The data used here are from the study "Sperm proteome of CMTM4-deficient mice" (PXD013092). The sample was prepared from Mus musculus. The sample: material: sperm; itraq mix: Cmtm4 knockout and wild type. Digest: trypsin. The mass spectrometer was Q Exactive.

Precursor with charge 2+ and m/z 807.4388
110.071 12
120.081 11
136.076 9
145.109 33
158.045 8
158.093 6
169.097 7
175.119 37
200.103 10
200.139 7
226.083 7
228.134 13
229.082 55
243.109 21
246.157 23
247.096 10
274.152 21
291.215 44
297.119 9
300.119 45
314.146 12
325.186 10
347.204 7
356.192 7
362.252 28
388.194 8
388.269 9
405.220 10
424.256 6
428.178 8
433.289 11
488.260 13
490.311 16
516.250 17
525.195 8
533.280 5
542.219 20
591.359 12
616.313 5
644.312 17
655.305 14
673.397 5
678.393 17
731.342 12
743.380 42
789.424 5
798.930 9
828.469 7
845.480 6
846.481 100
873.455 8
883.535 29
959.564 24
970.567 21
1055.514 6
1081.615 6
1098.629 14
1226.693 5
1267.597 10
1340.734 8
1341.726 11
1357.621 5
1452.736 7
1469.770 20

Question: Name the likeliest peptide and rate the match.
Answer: [iTRAQ4plex]-ENQQSPINIVTAR 99%

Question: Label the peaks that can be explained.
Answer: 145.109 tag ion, 158.093 y1-NH3, 175.119 y1, 246.157 y2, 274.152 b1, 325.186 int PIN, 347.204 y3, 388.194 b2, 488.260 a3, 516.250 b3, 616.313 a4, 644.312 b4, 673.397 y6, 731.342 b5, 798.930 p-NH3^2, 883.535 y8, 970.567 y9, 1055.514 b8, 1081.615 y10-NH3, 1098.629 y10, 1226.693 y11, 1340.734 y12, 1341.726 y12 M+1

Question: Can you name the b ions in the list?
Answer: b1, b2, b3, b4, b5 and b8.

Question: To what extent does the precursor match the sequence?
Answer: Calc. m/z 807.4400, error -1.5 ppm.